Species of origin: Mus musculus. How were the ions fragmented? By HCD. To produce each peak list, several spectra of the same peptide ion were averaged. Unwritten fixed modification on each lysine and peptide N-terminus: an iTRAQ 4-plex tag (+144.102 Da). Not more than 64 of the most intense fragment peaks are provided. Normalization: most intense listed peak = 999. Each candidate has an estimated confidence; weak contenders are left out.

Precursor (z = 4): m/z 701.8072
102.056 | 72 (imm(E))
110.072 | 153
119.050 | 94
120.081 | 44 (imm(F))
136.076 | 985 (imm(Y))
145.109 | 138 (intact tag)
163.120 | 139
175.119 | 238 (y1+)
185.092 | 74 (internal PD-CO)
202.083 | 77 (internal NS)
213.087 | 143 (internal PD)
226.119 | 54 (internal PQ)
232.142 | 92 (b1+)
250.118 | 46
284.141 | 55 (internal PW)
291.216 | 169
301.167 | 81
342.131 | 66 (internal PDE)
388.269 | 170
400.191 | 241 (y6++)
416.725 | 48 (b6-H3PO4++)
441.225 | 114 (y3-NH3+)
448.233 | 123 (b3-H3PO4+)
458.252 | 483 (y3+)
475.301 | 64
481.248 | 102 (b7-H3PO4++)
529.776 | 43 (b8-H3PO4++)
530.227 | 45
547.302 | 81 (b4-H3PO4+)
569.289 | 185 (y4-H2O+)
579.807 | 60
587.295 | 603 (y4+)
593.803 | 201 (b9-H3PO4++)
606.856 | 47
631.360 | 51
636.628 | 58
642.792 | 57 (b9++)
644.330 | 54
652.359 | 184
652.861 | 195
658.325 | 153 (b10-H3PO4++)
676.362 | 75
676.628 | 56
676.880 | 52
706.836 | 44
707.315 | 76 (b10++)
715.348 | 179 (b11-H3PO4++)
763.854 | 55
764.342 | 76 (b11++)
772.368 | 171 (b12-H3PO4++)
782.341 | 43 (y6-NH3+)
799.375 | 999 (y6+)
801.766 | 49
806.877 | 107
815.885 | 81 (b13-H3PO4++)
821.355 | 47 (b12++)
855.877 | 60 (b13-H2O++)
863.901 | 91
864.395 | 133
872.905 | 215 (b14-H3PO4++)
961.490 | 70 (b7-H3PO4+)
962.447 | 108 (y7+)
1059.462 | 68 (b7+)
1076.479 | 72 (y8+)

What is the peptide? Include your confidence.
SFS[Phospho]VEREPQENNSNYPDEPWR, probable; S[Phospho]FSVEREPQENNSNYPDEPWR, outside chance
These differ only in where the modification sits.

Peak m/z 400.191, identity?
m/z 400.191 corresponds to y6++, i.e. the last 6 residues (PDEPWR), charge 2+.

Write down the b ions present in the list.
b1, b7, b9, b10, b11 and b12.